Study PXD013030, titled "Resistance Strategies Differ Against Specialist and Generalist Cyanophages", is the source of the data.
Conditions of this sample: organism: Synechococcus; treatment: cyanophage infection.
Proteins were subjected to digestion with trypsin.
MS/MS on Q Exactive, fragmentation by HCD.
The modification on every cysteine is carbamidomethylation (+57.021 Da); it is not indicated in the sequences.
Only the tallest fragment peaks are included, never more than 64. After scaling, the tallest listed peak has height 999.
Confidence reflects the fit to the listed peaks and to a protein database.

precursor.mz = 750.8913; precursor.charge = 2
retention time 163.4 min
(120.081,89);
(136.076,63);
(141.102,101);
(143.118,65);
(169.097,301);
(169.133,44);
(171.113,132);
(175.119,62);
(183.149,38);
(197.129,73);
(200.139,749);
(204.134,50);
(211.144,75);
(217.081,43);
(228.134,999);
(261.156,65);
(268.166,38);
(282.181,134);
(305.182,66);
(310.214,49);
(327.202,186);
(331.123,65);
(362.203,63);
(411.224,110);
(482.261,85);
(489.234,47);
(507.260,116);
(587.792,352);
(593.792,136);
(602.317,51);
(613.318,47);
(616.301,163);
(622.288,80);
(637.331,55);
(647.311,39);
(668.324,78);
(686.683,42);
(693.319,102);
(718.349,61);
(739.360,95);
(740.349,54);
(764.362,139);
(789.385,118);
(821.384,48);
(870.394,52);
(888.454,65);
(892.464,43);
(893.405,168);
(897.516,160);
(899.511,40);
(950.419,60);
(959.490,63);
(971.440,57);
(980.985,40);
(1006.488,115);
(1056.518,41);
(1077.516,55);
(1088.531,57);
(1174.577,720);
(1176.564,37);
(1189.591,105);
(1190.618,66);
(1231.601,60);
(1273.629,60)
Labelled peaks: none
Potential peptides: no confident match